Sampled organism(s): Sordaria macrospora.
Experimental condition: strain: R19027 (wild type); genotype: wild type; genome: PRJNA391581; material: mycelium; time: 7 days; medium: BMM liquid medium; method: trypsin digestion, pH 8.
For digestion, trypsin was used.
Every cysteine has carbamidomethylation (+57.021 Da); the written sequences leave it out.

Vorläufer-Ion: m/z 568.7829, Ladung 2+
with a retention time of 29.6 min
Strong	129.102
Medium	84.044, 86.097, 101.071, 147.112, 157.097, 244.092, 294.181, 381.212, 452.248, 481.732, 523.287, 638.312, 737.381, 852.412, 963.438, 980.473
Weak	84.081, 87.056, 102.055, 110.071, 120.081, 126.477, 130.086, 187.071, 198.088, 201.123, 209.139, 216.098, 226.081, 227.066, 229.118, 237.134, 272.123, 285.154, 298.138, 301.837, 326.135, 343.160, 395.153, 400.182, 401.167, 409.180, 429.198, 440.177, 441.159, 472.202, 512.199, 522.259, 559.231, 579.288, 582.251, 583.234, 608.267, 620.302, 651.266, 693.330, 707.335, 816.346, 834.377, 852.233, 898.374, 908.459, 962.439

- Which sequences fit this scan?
  GVQDVDAASFK
Assignment confidence: 0.99

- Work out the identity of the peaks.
  y1+ at 147.112 | y2+ at 294.181 | y3+ at 381.212 | y4+ at 452.248 | y5+ at 523.287 | y6+ at 638.312 | y7+ at 737.381 | y8+ at 852.412 | y9+ at 980.473 | b2+ at 157.097 | b3+ at 285.154 | b4+ at 400.182 | y1-NH3+ at 130.086 | y6-H2O+ at 620.302 | y9-NH3+ at 963.438 | y9-H2O++ at 481.732 | a2+ at 129.102 | int. DA at 187.071 | int. QD-CO at 216.098 | int. QD at 244.092 | int. VQD at 343.160 | int. DVDA at 401.167 | immonium Q-NH3 at 84.044 | immonium K-NH3 at 84.081 | immonium Q at 101.071 | immonium F at 120.081

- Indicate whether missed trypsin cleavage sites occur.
  No missed cleavages.